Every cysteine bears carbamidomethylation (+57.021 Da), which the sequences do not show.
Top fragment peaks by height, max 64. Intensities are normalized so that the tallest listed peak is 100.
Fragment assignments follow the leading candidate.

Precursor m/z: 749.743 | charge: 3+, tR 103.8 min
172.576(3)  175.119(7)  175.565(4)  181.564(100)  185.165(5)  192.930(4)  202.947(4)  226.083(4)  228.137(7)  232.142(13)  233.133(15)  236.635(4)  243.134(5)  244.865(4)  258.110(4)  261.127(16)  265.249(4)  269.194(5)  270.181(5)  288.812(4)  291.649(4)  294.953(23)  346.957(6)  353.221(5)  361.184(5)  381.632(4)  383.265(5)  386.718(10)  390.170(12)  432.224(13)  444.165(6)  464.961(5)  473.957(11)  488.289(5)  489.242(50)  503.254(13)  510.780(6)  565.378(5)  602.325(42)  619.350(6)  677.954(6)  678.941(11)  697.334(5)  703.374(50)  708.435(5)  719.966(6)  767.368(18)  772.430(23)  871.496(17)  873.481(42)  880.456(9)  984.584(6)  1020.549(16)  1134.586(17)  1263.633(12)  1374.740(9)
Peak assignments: 175.119 = y1 +R, 232.142 = y2 +G, 361.184 = y3 +E, 432.224 = y4 +A, 489.242 = y5 +G, 703.374 = y7 +TL, 873.481 = y8 +K(+42.01), 1020.549 = y9 +F, 510.780 = y9++, 1134.586 = y10 +N, 1263.633 = y11 +E, 261.127 = b2 +M(+15.99)I, 390.170 = b3 +E, 503.254 = b4 +I, 602.325 = b5 +V, 772.430 = b6 +K(+42.01), 386.718 = b6++, 871.496 = b7 +V, 984.584 = b8 +L, 1374.740 = b11 +ENF, 708.435 = b6-CH4SO, 233.133 = a2, 243.134 = int. IE, 258.110 = int. GAE, 270.181 = int. VK(+42.01), 383.265 = int. IVK(+42.01)
Likeliest peptide: M(+15.99)IEIVK(+42.01)VLENFK(+42.01)TLGAEGR - highly likely, 90%
PTMs: oxidation on M1, acetylation on K6 and acetylation on K12
Calculated mass: 2246.1981 Da
Explained intensity: 59%
Protein's organism: Saccharomyces cerevisiae
Measured neutral mass: 2246.207 Da
Residues the ladder does not order: M1-I2, T13-L14

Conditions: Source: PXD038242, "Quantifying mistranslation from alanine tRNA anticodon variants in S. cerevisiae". The sample comes from Saccharomyces cerevisiae. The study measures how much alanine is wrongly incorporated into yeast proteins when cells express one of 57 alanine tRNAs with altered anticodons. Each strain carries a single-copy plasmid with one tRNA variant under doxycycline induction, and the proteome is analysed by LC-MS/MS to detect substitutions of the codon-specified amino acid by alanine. The sample: material: cells; medium: medium lacking leucine and uracil. Cleaved with trypsin. MS2 spectra: HCD, acquired on Orbitrap Eclipse.